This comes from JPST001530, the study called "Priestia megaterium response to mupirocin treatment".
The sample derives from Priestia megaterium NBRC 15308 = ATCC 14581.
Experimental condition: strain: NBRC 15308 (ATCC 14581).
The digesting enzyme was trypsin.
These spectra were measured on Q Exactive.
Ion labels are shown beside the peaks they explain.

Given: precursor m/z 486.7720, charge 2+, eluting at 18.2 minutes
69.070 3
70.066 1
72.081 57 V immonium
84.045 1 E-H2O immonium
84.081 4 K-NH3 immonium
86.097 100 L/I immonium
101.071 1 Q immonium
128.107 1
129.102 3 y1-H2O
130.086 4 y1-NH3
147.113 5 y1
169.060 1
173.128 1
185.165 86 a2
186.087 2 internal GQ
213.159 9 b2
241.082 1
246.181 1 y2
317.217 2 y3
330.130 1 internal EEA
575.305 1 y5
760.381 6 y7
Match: VIGQEEAVK (0.99)
Molecular formula: C42H73N11O15; Theoretical neutral mass: 971.5288 Da; Matched intensity: 97%; Cleavages seen: 5 of 8; Protein: Negative regulator of genetic competence ClpC/MecB (clpC, A0A0B6AUG9); Position in protein: 511-519; Species: Priestia megaterium; Neutral mass: 971.529 Da; Order not shown by the fragments: V1-I2, G3-Q4